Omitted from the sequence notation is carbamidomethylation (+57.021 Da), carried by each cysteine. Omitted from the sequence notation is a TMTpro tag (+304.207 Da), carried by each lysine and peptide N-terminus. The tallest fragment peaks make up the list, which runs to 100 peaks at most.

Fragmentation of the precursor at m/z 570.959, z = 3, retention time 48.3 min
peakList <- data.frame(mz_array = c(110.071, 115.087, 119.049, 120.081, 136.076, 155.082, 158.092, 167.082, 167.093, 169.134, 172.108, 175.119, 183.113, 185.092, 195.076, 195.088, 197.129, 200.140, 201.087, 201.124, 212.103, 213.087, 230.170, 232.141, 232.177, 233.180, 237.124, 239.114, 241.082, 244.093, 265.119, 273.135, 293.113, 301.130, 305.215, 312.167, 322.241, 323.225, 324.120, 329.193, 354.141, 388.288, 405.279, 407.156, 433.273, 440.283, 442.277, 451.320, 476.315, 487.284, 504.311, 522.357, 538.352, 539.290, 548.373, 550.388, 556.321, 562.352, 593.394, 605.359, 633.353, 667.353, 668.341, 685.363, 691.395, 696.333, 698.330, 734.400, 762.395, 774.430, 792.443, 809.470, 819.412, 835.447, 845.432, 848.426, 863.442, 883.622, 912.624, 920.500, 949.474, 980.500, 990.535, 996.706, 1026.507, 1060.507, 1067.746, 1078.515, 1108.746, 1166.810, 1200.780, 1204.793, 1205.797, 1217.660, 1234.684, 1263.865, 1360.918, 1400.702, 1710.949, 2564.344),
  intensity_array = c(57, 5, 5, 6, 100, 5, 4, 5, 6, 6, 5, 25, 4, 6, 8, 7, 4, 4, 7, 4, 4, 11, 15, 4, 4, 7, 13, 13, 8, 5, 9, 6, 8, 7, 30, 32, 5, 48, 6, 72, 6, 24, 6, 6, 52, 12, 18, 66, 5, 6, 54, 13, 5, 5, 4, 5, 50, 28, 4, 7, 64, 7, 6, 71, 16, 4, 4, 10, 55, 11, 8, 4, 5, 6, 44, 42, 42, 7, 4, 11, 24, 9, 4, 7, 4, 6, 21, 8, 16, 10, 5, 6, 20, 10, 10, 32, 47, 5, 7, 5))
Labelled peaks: y1 +R (175.119), y2 +G (232.141), y3 +P (329.193), y4 +I (442.277), y5 +N (556.321), y6 +E (685.363), y7 +Y (848.426), y8 +T (949.474), y9 +E (1078.515), b1 +Q (433.273), b2 +A (504.311), b3 +E (633.353), b4 +E (762.395), b5 +T (863.442), b6 +Y (1026.507), y1-NH3 (158.092), y3-NH3 (312.167), y5-NH3 (539.290), y6-H2O (667.353), y6-NH3 (668.341), y9-H2O (1060.507), b2-NH3 (487.284), b5-H2O (845.432), a1 (405.279), a2 (476.315), a3 (605.359), a4 (734.400), a5 (835.447), int(PG) (155.082), int(AE) (201.087), int(TY-CO) (237.124), int(EN) (244.093), int(TY) (265.119), int(YE) (293.113), int(YEN) (407.156), imm. Y (136.076), tag ion (305.215)
Interpretation: QAEETYENIPGR
Assignment confidence: 0.99
Chemical formula: C67[13C]7H116N18[15N]2O26
Monoisotopic mass: 1709.8545 Da
Intensity explained: 56%
Cleavages seen: 11 of 11
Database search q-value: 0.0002
Protein match: Importin 5 (Ipo5, A0ABK0LAL4)
Taxon: Rattus norvegicus
Precursor neutral mass: 1709.855 Da
Stretches of unproven order: none

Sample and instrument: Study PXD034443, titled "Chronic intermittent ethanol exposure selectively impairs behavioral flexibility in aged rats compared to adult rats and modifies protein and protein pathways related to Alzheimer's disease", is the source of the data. Sample from Rattus norvegicus. Experimental condition: material: hippocampus; time: young adult (8 weeks old at start); tmt mix: ethanol gavage and water gavage rats; fraction: 6. Digestion was done with trypsin. For these measurements the instrument was Q Exactive HF.